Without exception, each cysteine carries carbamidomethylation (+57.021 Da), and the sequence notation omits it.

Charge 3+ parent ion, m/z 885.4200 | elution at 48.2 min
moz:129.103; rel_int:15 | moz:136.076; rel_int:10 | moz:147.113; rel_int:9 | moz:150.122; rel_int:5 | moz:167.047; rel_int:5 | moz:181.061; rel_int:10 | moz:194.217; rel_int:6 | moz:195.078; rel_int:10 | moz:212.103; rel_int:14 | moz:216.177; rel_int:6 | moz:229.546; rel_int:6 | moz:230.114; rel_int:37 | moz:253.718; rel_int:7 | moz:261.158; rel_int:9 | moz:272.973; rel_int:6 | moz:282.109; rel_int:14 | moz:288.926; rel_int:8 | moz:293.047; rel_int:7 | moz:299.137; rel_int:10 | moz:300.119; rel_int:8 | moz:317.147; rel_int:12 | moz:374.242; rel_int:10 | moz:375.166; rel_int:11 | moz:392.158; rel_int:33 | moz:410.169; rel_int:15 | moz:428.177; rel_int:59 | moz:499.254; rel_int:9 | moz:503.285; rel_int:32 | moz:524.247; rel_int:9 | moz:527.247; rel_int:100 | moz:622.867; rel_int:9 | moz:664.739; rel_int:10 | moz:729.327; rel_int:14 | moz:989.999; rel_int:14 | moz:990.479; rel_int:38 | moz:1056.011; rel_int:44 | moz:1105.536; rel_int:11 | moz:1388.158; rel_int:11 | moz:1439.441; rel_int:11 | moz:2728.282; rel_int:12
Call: QSTQVMAASMSAFDPLKN[Deamidated]QDEINK, 60%; else QSTQVMAASMSAFDPLKNQ[Deamidated]DEINK, 30%
Too few site-determining ions to place the modification firmly.
From protein: Protein TFG (TFG, Q92734)
Position in protein: 156-179
Observed mass: 2653.238 Da
Peak annotations under the best match:
- y1, 147.113
- y2, 261.158
- y3, 374.242
- y4, 503.285
- y18++, 990.479
- y19++, 1056.011
- y20++, 1105.536
- b3, 317.147
- y1-H2O, 129.103
- b3-H2O, 299.137
- b3-NH3, 300.119
- b4-NH3, 428.177
- b5-NH3, 527.247
- b7-NH3, 729.327
- TQ-H2O internal, 212.103
- TQ internal, 230.114

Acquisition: Species: Homo sapiens. Cleavage enzyme: trypsin. MS2 fragmentation method: HCD.